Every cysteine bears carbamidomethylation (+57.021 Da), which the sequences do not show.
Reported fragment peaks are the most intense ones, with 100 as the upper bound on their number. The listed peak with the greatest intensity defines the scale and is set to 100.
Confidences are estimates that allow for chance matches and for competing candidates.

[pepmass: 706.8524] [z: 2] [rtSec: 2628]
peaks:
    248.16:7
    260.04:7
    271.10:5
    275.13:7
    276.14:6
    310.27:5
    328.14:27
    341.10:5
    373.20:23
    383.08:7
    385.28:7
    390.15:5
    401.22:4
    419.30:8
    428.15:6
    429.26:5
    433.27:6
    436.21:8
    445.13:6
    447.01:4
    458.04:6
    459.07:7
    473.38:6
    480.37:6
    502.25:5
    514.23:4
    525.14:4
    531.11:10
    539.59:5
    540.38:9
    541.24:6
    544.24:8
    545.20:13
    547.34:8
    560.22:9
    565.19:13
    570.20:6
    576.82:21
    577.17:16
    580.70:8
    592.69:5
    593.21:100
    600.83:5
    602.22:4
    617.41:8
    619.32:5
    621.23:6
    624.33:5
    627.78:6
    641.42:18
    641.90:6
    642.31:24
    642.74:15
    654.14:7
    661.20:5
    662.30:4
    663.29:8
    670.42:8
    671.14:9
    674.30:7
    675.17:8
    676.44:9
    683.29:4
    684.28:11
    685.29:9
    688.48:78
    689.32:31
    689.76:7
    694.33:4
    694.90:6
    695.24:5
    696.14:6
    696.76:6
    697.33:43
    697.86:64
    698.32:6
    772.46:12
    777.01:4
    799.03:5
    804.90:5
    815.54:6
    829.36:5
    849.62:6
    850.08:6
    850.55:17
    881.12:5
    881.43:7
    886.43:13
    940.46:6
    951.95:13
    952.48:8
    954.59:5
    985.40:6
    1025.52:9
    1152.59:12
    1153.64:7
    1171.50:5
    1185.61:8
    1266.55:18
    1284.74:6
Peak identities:
310.27,y2
473.38,y3
829.36,y7
886.43,y8
985.40,y9
1171.50,y11
642.74,y12++
428.15,b4
671.14,b7
940.46,b10
1266.55,b12
570.20,y4-H2O
271.10,a3
697.86,p-H2O++
ID: KIGEVGSGPDYYK
How sure: very high
Modified residues: none
Formula: C64H97N15O21
Theoretical neutral mass: 1411.6983 Da
Share of listed intensity explained: 16%
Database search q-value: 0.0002
Protein: Uncharacterized protein (AB1Y20_022173, A0AB34JIK0)
Protein positions: 188-200
Protein's organism: Prymnesium parvum
Measured neutral mass: 1411.690 Da

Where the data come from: Material from Prymnesium parvum was analysed. The sample: strain: 12B1; material: lyophilized cell pellet; extract: tryptic peptides (urea/SDS lysate). Cleaved with trypsin. Acquired on Orbitrap Fusion with CID. MS2 resolution: low (0.5 m/z tolerance).